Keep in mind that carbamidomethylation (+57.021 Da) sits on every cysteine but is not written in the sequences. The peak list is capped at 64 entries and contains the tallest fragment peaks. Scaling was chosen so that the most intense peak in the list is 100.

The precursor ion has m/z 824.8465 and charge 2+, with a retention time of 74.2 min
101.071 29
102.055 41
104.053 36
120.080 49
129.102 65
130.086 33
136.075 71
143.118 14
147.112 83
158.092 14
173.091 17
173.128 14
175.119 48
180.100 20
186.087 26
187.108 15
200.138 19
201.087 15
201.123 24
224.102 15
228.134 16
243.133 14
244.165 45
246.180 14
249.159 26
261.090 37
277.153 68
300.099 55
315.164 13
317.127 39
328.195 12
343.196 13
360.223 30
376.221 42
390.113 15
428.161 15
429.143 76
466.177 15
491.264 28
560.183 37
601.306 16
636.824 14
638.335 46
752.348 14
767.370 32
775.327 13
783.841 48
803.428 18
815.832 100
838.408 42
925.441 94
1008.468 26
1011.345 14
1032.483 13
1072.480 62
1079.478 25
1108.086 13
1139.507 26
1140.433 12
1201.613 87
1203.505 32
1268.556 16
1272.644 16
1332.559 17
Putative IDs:
* QGMEMM[+15.9949]SAEFMNVK (confidence 99%)
Mods: oxidation on M6
Elemental formula: C67H109N17O23S4
Mass error: +1.2 ppm
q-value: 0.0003
Protein match: ThiC-associated domain-containing protein (AXG93_1278s1140, A0A176WS42)
Residues: 605-618
Order taken from the database: Q1-G2
Fragment assignments: y1 at 147.112; y2 at 246.180; y3 at 360.223; y4 at 491.264; y5 at 638.335; y6 at 767.370; y7 at 838.408; y8 at 925.441; y9 at 1072.480; y10 at 1203.505; y11 at 1332.559; b2 at 186.087; b3 at 317.127; b9 at 1011.345; y1-H2O at 129.102; y1-NH3 at 130.086; y3-NH3 at 343.196; y11-CH4SO at 1268.556; b3-NH3 at 300.099; b4-H2O at 428.161; b4-NH3 at 429.143; b5-NH3 at 560.183; a1 at 101.071; a2 at 158.092; prec-H2O(2+) at 815.832; internal-AE-CO at 173.091; internal-AE at 201.087; internal-ME at 261.090; imm(E) at 102.055; imm(M) at 104.053; imm(F) at 120.080

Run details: Sample from Marchantia polymorpha. Thalli with rhizoids ground, urea/DTT extraction, chloroform-methanol precipitation, trypsin digest; pooled library SCX StageTip fractionation; EASY-nLC 1200 C18 nanoLC, Q Exactive Plus, data-dependent Top15 HCD. Experimental condition: run type: fraction series; material: thallus with rhizoids; pooled conditions: Tak-1, Tak-2, Mpfer-1, Mpmri-1; extract: strong cation exchange fractionation; fraction: SCX fraction 5. Enzyme used for proteolysis: trypsin. Instrument and fragmentation method: Q Exactive Plus, HCD.